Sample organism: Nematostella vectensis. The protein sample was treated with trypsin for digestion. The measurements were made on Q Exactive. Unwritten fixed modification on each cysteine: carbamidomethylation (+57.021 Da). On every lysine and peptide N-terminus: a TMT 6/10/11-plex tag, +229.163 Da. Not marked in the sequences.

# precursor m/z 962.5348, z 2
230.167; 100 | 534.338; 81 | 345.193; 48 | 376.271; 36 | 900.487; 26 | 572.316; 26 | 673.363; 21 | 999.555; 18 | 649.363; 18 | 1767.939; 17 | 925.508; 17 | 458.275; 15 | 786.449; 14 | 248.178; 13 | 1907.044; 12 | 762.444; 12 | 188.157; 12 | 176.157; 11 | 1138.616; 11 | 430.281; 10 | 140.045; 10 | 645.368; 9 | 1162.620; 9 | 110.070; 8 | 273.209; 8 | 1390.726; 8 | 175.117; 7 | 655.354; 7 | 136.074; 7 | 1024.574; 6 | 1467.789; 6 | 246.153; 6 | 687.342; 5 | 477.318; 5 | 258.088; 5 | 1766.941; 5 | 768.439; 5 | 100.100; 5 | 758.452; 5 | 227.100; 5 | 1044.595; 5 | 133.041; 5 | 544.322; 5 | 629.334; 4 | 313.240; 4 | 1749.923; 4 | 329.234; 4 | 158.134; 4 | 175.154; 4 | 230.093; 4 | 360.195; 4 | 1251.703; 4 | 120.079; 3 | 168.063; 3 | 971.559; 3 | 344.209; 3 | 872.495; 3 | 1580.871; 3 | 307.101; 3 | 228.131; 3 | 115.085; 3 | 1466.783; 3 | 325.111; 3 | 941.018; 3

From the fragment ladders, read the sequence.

At charge 2+, a precursor m/z of 962.5348 gives a neutral mass of 1923.055 Da.

y series, C-terminal end first, starting from the mass of water plus a proton (19.018):
y1 376.271: +357.253 = K(+229.16)
y2 477.318: +101.047 = T
y3 534.338: +57.020 = G
y4 649.363: +115.025 = D
y5 762.444: +113.081 = L/I
y6 925.508: +163.064 = Y
y7 1024.574: +99.066 = V
y8 1138.616: +114.042 = N
y9 1251.703: +113.087 = L/I
y11 1466.783: +215.080 = possibly N + T, or Q + S
From the final y ion to the whole peptide (MH+): 457.28 = possibly D + L/I, or E + V, after taking off the terminal +229.16

Take a proton (1.007) as the start and read the b series from the N-terminus:
b1 345.193: +344.186 = D with the terminal +229.16
b2 458.275: +113.082 = L/I
b3 572.316: +114.041 = N
b4 673.363: +101.047 = T
b5 786.449: +113.086 = L/I
b6 900.487: +114.038 = N
b7 999.555: +99.068 = V
b8 1162.620: +163.065 = Y
b10 1390.726: +228.106 = possibly D + L/I, or E + V, or M + P
Final b -> MH+ less water: 515.33 = a gap that this step does not resolve

This spectrum was matched to DINTLNVYLDGTK, which has a computed mass of 1923.072 Da. Caveat: nothing in these steps tells L from I.

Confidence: firm
Fragment assignments: 376.271 = y1 | 477.318 = y2 | 534.338 = y3 | 649.363 = y4 | 762.444 = y5 | 925.508 = y6 | 1024.574 = y7 | 1138.616 = y8 | 1251.703 = y9 | 1466.783 = y11 | 345.193 = b1 | 458.275 = b2 | 572.316 = b3 | 673.363 = b4 | 786.449 = b5 | 900.487 = b6 | 999.555 = b7 | 1162.620 = b8 | 1390.726 = b10 | 655.354 = b4-H2O | 768.439 = b5-H2O | 430.281 = a2 | 544.322 = a3 | 645.368 = a4 | 758.452 = a5 | 872.495 = a6 | 971.559 = a7 | 228.131 = IN internal | 136.074 = Imm-Y | 230.167 = cleaved tag